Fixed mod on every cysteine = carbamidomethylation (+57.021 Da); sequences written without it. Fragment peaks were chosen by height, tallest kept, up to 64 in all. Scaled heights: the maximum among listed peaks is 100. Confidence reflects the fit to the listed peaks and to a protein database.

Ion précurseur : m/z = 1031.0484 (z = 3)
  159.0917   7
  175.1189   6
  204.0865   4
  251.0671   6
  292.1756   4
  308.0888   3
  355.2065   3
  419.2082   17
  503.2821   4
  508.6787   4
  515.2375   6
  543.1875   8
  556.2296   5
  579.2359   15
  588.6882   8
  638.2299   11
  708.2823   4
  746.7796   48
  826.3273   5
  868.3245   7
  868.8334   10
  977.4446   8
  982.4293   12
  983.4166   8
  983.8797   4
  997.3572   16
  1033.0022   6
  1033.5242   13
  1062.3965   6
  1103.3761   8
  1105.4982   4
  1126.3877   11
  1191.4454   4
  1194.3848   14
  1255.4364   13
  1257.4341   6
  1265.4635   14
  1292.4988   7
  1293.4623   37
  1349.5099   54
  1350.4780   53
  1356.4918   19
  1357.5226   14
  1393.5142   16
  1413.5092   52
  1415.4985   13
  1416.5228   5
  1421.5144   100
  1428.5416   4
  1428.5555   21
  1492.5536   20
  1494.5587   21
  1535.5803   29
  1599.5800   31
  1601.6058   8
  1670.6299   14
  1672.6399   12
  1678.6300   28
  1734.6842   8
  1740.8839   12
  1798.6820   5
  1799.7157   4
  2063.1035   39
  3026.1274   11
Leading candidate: HRM(ox)DACCCSVGAAWGTEECEECPM(ox)R
P(correct): 99%
Mods: oxidation on M3 and oxidation on M24
Elemental formula: C118H183N39O45S7
Precursor mass error: -1.3 ppm
Matched intensity: 75%
Cleavages seen: 15 of 24
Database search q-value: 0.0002
Protein's organism: Homo sapiens
Order taken from the database: H1-D4, A5-S9, C19-E20, P23-M24
Assigned peaks: y1 = 175.1189; y3 = 419.2082; y4 = 579.2359; y5 = 708.2823; y7 = 997.3572; y8 = 1126.3877; y9 = 1255.4364; y10 = 1356.4918; y11 = 1413.5092; y12 = 1599.5800; y13 = 1670.6299; y15 = 1798.6820; b4 = 556.2296; b9 = 1194.3848; b10 = 1293.4623; b11 = 1350.4780; b12 = 1421.5144; b13 = 1492.5536; b13++ = 746.7796; b14 = 1678.6300; b15++ = 868.3245; y3-CH4SO = 355.2065; y4-CH4SO = 515.2375; y8-CH4SO = 1062.3965; y9-CH4SO = 1191.4454; y11-CH4SO = 1349.5099; y12-CH4SO = 1535.5803; y15-CH4SO = 1734.6842; y17-H2O++ = 983.8797; b9-H2O++ = 588.6882; b10-H2O++ = 638.2299; b12-CH4SO = 1357.5226; b13-CH4SO = 1428.5555; a10 = 1265.4635; a12 = 1393.5142; imm. W = 159.0917; b15++ M+1 = 868.8334

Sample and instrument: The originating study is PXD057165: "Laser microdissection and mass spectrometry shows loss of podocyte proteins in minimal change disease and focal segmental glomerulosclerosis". Sample organism: Homo sapiens. Conditions of this sample: material: kidney glomeruli (laser-microdissected, FFPE biopsy); clinical group: primary focal segmental glomerulosclerosis. Proteolysis: trypsin. Acquisition was done on Q Exactive.